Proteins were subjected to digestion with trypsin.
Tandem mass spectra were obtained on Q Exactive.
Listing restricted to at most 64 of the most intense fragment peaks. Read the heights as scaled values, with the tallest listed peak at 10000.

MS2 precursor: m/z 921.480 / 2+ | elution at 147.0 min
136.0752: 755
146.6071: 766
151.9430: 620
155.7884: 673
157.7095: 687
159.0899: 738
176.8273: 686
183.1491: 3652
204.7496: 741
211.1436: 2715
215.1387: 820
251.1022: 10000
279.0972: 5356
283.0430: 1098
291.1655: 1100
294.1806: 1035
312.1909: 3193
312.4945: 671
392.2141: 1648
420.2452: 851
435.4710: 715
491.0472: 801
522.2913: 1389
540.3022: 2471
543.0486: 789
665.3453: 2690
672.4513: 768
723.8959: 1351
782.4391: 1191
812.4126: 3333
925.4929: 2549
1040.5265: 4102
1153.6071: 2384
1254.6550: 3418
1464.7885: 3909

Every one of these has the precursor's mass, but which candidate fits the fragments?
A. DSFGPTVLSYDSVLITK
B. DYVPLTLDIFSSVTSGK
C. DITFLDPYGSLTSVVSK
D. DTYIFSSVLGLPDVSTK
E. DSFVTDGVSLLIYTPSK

B - DYVPLTLDIFSSVTSGK. b and y ions matched to peaks: 0 for A, 11 for B, 0 for C, 0 for D and 0 for E.

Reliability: confident
Annotation: Y immonium at 136.0752, PL-CO internal at 183.1491, PL internal at 211.1436, LT internal at 215.1387, a2 at 251.1022, b2 at 279.0972, y3 at 291.1655, PLT-H2O internal at 294.1806, PLT internal at 312.1909, y4 at 392.2141, PLTLD internal at 540.3022, y7 at 665.3453, y14-H2O++ at 723.8959, y15++ at 782.4391, y8 at 812.4126, y9 at 925.4929, y10 at 1040.5265, y11 at 1153.6071, y12 at 1254.6550, y14 at 1464.7885